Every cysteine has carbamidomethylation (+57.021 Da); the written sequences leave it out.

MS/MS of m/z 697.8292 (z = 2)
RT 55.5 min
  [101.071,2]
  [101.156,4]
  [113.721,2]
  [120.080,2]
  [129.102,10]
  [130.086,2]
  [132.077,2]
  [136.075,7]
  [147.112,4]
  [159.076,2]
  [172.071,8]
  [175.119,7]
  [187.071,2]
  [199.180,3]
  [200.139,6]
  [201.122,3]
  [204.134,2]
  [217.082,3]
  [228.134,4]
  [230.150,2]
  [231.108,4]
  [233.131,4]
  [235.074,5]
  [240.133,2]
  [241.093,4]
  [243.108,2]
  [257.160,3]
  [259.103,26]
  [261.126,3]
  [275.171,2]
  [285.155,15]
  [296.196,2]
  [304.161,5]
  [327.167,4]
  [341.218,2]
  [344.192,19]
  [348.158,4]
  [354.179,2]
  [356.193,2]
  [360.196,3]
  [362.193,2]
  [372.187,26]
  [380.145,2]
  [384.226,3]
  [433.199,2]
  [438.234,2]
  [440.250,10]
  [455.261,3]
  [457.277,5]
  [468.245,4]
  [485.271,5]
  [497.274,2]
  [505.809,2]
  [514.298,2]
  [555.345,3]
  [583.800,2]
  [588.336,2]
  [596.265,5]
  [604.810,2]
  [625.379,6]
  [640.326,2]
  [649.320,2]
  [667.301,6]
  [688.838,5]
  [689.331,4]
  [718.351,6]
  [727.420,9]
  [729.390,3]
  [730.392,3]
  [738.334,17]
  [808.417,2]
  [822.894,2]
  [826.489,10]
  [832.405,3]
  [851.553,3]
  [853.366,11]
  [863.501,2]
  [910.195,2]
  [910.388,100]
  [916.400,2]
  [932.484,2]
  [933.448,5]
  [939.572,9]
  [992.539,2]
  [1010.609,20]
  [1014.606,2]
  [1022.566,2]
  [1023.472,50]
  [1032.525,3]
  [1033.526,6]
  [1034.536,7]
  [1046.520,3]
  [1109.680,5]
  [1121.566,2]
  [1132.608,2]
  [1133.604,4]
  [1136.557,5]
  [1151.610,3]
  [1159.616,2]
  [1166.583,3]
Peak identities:
175.119,y1 +R
304.161,y2 +E
433.199,y3 +E
596.265,y4 +Y
667.301,y5 +A
738.334,y6 +A
853.366,y7 +D
910.388,y8 +G
1023.472,y9 +I
1136.557,y10 +L
259.103,b3 +GSN
372.187,b4 +L
485.271,b5 +I
241.093,b3-H2O
354.179,b4-H2O
468.245,b5-NH3
231.108,a3
344.192,a4
457.277,a5
159.076,DA-CO internal
187.071,DA internal
200.139,NL-CO internal
228.134,NL internal
341.218,NLI internal
136.075,imm. Y
Best match: GSNLIGDAAYEER 99%
Modified residues: none; Elemental formula: C58H91N17O23; Monoisotopic mass: 1393.6474 Da; Share of listed intensity explained: 54%; Precursor neutral mass: 1393.644 Da
Likely also present: GNIVAIVGRPNVGK [z=2] - y1 147.112, b2 172.071, y2 204.134, b3 285.155, b4 384.226, b5 455.261, y5 514.298, y7 727.420, y8 826.489, y9 939.572, y10 1010.609, y11 1109.680

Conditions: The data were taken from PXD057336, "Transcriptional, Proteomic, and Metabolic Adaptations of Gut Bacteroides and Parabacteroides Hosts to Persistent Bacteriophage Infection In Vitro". Pellets and lyophilized supernatants were lysed in SDS/TEAB, reduced with DTT, alkylated with IAA and trypsin-digested on S-Trap columns. 1D nanoLC-MS/MS ran on a 75 cm C18 column with a 140 min gradient on an Orbitrap Exploris 480, top-15 DDA. The digestion used trypsin. Fragmentation: HCD; instrument: Orbitrap Exploris 480.